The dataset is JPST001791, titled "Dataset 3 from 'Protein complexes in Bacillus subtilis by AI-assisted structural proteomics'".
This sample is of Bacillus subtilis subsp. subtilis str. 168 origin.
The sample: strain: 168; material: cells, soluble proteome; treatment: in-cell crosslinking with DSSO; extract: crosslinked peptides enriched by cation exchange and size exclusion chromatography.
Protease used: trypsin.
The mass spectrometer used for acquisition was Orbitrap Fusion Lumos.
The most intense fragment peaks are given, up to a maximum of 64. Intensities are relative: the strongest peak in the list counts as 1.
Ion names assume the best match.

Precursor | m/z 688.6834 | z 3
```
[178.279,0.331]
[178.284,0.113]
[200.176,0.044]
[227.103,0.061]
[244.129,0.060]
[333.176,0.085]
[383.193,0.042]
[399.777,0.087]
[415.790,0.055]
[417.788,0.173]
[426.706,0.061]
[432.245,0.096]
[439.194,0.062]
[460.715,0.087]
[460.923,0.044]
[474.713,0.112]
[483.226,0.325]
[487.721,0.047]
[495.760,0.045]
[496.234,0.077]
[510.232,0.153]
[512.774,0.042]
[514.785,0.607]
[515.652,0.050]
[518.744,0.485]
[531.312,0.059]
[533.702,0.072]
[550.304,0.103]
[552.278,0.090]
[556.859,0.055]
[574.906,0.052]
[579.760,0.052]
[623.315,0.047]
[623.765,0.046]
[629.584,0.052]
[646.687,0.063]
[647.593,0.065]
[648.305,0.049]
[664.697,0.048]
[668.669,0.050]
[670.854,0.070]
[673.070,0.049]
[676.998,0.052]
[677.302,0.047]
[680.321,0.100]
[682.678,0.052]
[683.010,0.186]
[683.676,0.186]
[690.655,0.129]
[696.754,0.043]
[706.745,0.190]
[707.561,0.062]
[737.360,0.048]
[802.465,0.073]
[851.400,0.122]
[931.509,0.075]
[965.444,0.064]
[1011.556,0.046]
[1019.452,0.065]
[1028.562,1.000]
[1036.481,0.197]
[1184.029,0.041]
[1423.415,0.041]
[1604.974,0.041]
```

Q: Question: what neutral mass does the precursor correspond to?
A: Evaluating 3 × (m/z − 1.00728) gives 2063.028 Da.

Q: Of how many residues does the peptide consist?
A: 20 residues in total.

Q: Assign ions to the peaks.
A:
y3 333.176
y4 432.245
y5 531.312
y8 802.465
y9 931.509
y10 1028.562
y10^2 514.785
y11^2 550.304
b4 439.194
b5 552.278
b6 623.315
b7 737.360
b8 851.400
b9 965.444
b9^2 483.226
b10 1036.481
b10^2 518.744
y2-H2O 244.129
b9-NH3^2 474.713
b10-NH3 1019.452
b10-NH3^2 510.232
precursor-H2O^3 682.678
precursor-NH3^3 683.010
internal-PE 227.103

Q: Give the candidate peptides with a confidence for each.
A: TAHELANNNAPEGTLVVADK
Certainty: 99%